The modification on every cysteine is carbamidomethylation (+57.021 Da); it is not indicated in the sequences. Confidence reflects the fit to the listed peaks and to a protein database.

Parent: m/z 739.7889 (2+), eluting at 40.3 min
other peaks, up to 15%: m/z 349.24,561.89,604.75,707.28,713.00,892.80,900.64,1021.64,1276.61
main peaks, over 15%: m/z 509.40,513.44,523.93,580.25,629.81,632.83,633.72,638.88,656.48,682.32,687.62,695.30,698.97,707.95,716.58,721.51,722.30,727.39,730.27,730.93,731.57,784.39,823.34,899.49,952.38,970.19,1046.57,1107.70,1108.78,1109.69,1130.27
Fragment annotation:
349.24 y(3) +SSR
509.40 y(4) +C
656.48 y(5) +F
727.39 y(6) +A
784.39 y(7) +G
899.49 y(8) +N(+0.98)
1046.57 y(9) +M(+15.99)
523.93 y(9)^2
1276.61 y(11) +TE
638.88 y(11)^2
580.25 b(5)
695.30 b(6) +N(+0.98)
823.34 b(8) +GA
629.81 y(11)-H2O^2
952.38 b(9)-H2O
730.93 p-H2O^2
900.64 y(8) 13C
Peptide: AMTEM(+15.99)N(+0.98)GAFCSSR (99%)
Chemical formula: C57H91N17O23S3
Theoretical neutral mass: 1477.5636 Da
Bonds covered: 8 of 12

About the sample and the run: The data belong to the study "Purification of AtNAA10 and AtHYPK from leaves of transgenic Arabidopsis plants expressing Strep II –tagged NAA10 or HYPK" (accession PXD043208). Sample origin: Arabidopsis thaliana. Leaf proteins extracted in Tris buffer, Strep-Tactin XT affinity purification, biotin elution, SDS-PAGE whole-lane in-gel trypsin digestion; nanoLC C18 60 min gradient, Q Exactive HF data-dependent MS/MS, Proteome Discoverer Sequest HT. Conditions of this sample: material: leaf; time: 6 weeks after germination; medium: soil, short-day; extract: Strep-Tactin XT affinity pull-down eluate. enzyme=trypsin. Instrument: Q Exactive HF; fragmentation: CID. Fragments were measured at unit resolution, so match them within 0.5 m/z.